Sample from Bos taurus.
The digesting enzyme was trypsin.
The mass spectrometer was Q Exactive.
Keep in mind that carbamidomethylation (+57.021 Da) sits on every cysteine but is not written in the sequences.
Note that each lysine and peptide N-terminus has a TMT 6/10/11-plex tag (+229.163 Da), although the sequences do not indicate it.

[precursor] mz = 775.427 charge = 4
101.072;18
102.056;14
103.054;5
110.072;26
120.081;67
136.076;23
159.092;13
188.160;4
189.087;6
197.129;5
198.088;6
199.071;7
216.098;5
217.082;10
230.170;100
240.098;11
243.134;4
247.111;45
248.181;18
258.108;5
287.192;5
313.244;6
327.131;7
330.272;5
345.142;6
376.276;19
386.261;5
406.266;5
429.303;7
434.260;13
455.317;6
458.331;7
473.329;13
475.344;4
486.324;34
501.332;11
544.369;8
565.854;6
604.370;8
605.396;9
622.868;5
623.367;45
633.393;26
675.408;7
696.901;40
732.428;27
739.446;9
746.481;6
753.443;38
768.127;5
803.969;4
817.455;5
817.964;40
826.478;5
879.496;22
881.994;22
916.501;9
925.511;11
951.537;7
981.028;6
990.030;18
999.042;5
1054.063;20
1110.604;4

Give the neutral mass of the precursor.
By the relation M = (m/z − 1.00728) × 4, M is 3097.679 Da.

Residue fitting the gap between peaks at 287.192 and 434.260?
Observed 147.068, residue mass 147.068, matched to phenylalanine (F).

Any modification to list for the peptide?
No.

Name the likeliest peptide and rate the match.
GFPIKEDFLEQSEQLFGAKPM
Confidence: very strong, 99%

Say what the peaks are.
{"imm. Q": 101.072, "imm. E": 102.056, "imm. F": 120.081, "internal SE-CO": 189.087, "internal QS-H2O": 198.088, "internal SE-H2O": 199.071, "internal QS": 216.098, "internal SE": 217.082, "cleaved tag": 230.170, "internal EQ-H2O": 240.098, "internal LE": 243.134, "y2": 247.111, "internal EQ": 258.108, "b1": 287.192, "internal EQS-H2O": 327.131, "internal EQS": 345.142, "a2": 406.266, "internal AK": 429.303, "b2": 434.260, "internal KP": 455.317, "internal GAK": 486.324, "b5++": 501.332, "b6++": 565.854, "y3": 604.370, "b7++": 623.367, "internal FGAK": 633.393, "y4": 675.408, "b8++": 696.901, "y5": 732.428, "b9++": 753.443, "b10++": 817.964, "y6": 879.496, "b11++": 881.994, "b12-H2O++": 916.501, "b12++": 925.511, "b19+++": 951.537, "b13-H2O++": 981.028, "b13++": 990.030, "b14++": 1054.063, "b15++": 1110.604}

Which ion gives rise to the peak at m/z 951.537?
The ion observed at m/z 951.537 is b19+++. It represents the first 19 residues (GFPIKEDFLEQSEQLFGAK), charge 3+.